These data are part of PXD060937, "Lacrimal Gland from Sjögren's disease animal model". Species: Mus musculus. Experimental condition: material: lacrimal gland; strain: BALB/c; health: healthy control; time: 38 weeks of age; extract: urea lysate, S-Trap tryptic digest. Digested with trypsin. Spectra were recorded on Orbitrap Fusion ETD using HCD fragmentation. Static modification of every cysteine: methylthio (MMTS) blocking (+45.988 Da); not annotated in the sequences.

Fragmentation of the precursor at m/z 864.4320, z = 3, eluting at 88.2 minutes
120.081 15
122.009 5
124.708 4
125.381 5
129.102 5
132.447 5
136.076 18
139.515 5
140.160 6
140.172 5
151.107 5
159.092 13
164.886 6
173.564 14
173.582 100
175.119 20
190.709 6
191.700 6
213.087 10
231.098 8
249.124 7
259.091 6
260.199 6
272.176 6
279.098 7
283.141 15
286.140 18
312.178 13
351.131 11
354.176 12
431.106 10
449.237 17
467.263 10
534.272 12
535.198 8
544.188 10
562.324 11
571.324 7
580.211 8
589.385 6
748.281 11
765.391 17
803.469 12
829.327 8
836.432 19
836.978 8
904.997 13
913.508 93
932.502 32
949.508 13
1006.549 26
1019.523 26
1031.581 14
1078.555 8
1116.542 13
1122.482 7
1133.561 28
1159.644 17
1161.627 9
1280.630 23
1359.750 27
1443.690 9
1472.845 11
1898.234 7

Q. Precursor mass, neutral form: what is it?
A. Applying (m/z − 1.00728) × 3 yields 2590.274 Da.

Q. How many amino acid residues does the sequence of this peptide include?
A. 22 residues in total.

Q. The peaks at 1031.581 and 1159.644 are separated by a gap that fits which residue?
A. Measured gap 128.063 versus residue mass 128.059: a match to glutamine (Q).

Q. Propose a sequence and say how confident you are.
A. ETCSLWPGQALSLQVEQLLHHR
Conf.: very high, 99%

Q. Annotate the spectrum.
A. 175.119 y1; 312.178 y2; 449.237 y3; 562.324 y4; 803.469 y6; 932.502 y7; 1031.581 y8; 1159.644 y9; 1359.750 y11; 1472.845 y12; 913.508 y16++; 1006.549 y17++; 231.098 b2; 580.211 b5; 571.324 y9-H2O++; 904.997 y16-NH3++; 213.087 b2-H2O; 748.281 b6-H2O; 283.141 PGQ internal; 354.176 PGQA internal; 467.263 PGQAL internal; 159.092 immonium W

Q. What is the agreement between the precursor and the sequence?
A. m/z (calc) = 864.4334; error = -1.6 ppm.

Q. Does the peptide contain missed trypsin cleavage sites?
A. No missed sites.

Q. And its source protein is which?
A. Spermidine synthase (Srm, Q64674), residues 23 to 44.

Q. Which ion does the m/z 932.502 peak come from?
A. The ion y7 accounts for m/z 932.502: the last 7 residues (EQLLHHR), charge 1+.